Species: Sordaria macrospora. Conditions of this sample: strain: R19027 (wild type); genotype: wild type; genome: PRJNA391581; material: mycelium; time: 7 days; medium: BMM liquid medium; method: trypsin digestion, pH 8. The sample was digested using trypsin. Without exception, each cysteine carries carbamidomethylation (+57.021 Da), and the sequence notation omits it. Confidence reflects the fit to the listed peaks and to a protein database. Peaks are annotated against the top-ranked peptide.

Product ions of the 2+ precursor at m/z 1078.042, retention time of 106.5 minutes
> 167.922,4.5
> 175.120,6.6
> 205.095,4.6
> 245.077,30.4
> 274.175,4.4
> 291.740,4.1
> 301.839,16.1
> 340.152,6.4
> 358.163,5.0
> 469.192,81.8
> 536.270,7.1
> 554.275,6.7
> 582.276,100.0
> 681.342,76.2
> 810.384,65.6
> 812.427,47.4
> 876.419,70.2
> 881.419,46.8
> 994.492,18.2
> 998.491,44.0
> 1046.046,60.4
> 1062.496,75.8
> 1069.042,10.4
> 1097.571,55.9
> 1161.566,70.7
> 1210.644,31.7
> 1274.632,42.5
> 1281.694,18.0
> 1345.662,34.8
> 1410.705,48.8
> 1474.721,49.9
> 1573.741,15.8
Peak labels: 175.120: y1, 876.419: y7, 1062.496: y8, 1161.566: y9, 1274.632: y10, 1474.721: y12, 340.152: b3, 469.192: b4, 582.276: b5, 681.342: b6, 810.384: b7, 881.419: b8, 994.492: b9, 812.427: y7-CH4SO, 1097.571: y9-CH4SO, 1210.644: y10-CH4SO, 1281.694: y11-CH4SO, 554.275: a5, 1069.042: p-H2O++, 245.077: DE internal
Matches:
#1 (-17.03)-QIDELVEAIVWPM(+15.99)KEAER	0.99
Mods: cyclisation to pyroglutamate on the N-terminus and oxidation on M13
Formula: C96H151N23O31S
Theoretical neutral mass: 2154.0667 Da
Bonds covered: 10 of 17
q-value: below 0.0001
Measured neutral mass: 2154.069 Da
Residues whose order the peaks leave open: Q1-D3, P12-E17